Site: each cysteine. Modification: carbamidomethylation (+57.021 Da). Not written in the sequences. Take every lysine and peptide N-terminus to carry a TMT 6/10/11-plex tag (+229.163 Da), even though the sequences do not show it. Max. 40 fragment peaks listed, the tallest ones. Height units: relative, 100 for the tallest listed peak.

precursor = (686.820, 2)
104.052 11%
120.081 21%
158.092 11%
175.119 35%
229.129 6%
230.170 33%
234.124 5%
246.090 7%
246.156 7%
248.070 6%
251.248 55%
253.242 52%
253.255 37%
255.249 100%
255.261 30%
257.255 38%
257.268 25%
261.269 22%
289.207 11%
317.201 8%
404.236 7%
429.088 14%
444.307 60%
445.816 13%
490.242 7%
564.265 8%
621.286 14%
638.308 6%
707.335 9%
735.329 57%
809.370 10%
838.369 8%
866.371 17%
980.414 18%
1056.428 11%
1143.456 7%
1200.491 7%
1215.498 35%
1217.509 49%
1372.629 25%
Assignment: SSCGNMNFAR
ID confidence: almost certain, 99%
Next best: none found
Modified residues: only the fixed ones; Calculated monoisotopic mass: 1371.6226 Da; Intensity explained: 38%; Bonds covered: 9 of 9; Precursor neutral mass: 1371.625 Da; Order not fixed by the main ion series: none
Fragment matches:
104.052 11% Imm-M
120.081 21% Imm-F
158.092 11% y1-NH3
175.119 35% y1
229.129 6% y2-NH3
230.170 33% tag ion
234.124 5% ?
246.090 7% ?
246.156 7% y2
248.070 6% ?
251.248 55% ?
253.242 52% ?
253.255 37% ?
255.249 100% ?
255.261 30% ?
257.255 38% ?
257.268 25% ?
261.269 22% ?
289.207 11% a1
317.201 8% b1
404.236 7% b2
429.088 14% ?
444.307 60% ?
445.816 13% ?
490.242 7% y4-NH3
564.265 8% b3
621.286 14% b4
638.308 6% y5
707.335 9% a5
735.329 57% b5
809.370 10% y7
838.369 8% a6
866.371 17% b6
980.414 18% b7
1056.428 11% y9
1143.456 7% ?
1200.491 7% ?
1215.498 35% ?
1217.509 49% ?
1372.629 25% precursor

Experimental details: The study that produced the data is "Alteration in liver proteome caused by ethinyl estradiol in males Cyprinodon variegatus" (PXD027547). The sample was prepared from Cyprinodon variegatus. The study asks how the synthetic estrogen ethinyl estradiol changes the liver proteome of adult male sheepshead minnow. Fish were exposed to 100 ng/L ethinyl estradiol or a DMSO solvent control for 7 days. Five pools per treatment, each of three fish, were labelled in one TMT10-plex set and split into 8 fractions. The sample: run type: fraction series; material: liver; sex: male; TMT mix: 5 ethinyl estradiol 100 ng/L pools and 5 solvent control (DMSO) pools; time: 7 days exposure. For digestion, trypsin was used. MS instrument: LTQ Orbitrap Elite.